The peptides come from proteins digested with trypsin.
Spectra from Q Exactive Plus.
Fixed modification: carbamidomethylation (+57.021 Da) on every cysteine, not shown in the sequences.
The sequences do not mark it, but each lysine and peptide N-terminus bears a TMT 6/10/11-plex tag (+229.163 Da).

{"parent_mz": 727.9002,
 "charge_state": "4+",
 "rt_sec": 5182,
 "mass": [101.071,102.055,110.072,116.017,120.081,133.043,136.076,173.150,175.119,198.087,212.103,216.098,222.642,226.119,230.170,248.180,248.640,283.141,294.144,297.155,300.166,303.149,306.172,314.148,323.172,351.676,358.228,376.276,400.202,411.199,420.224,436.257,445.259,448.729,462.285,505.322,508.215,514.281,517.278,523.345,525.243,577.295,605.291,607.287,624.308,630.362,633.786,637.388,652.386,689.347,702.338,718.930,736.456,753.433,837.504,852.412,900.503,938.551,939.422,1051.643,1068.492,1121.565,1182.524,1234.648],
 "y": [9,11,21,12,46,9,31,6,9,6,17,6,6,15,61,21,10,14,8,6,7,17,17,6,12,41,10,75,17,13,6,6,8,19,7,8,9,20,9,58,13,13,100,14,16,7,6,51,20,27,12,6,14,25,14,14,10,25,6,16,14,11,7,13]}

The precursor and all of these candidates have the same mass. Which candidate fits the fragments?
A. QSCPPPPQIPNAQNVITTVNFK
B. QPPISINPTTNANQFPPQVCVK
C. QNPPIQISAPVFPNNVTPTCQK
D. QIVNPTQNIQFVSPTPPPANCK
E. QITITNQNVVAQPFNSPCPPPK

QSCPPPPQIPNAQNVITTVNFK, choice A. Matched b and y ions: 13 for A, 2 for B, 2 for C, 2 for D and 2 for E.

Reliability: near certain
Fragment ions:
* 101.071 = imm. Q
* 120.081 = imm. F
* 133.043 = imm. C(cam)
* 212.103 = int(PN)
* 226.119 = int(PQ)
* 230.170 = cleaved tag
* 283.141 = int(PNA)
* 314.148 = int(NAQ)
* 323.172 = int(PPQ)
* 358.228 = b1
* 376.276 = y1
* 411.199 = int(PNAQ)
* 420.224 = int(PPPQ)
* 436.257 = int(PPQI)
* 445.259 = b2
* 517.278 = int(PPPPQ)
* 523.345 = y2
* 525.243 = int(PNAQN)
* 577.295 = a3
* 605.291 = b3
* 624.308 = int(PNAQNV)
* 630.362 = int(PPPPQI)
* 637.388 = y3
* 702.338 = b4
* 736.456 = y4
* 837.504 = y5
* 938.551 = y6
* 1051.643 = y7
* 1121.565 = b8
* 1234.648 = b9